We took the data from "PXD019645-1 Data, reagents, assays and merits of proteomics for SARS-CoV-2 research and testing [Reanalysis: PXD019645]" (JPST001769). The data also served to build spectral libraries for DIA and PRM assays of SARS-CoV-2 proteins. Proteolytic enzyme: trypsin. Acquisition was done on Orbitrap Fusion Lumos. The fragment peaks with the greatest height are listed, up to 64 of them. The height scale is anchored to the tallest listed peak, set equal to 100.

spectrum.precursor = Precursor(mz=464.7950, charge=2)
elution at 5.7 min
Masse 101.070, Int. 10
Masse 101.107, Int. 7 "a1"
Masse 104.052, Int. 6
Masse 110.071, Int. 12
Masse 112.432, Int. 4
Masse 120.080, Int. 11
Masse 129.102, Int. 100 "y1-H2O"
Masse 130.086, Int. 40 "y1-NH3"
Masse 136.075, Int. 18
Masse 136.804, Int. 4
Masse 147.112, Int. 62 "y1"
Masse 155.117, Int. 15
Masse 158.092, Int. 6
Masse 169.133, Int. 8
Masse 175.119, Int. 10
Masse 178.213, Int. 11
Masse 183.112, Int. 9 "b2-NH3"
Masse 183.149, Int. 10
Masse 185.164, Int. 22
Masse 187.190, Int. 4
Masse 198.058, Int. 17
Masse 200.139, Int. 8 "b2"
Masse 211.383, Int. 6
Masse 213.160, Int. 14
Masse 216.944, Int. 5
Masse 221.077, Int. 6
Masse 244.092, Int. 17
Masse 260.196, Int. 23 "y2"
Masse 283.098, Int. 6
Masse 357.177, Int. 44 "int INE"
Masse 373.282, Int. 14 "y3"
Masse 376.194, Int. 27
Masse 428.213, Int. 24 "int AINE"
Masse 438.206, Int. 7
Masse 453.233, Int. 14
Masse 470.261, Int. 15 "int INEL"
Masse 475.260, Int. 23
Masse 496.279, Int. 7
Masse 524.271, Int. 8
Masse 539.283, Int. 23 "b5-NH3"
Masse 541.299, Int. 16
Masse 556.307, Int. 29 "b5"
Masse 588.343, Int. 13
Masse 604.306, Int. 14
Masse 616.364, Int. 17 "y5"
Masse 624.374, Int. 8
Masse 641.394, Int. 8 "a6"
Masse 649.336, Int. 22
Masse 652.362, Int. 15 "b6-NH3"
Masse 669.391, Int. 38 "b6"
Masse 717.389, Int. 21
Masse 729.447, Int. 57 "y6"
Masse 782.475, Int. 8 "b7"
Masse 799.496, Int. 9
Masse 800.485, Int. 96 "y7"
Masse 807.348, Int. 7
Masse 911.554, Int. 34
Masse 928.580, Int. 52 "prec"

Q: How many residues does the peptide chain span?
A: Residue count: 8.

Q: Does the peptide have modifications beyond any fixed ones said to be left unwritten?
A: No, there is none to report.

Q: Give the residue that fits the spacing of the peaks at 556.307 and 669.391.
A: Gap 113.084: leucine or isoleucine (L/I), residue mass 113.084.

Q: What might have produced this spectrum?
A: KAINELIK (firm)

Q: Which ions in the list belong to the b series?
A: b2, b5, b6 and b7.

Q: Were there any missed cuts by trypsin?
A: 1 (after K1).

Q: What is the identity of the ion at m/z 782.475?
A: What appears at m/z 782.475 is b7, namely the first 7 residues (KAINELI), charge 1+.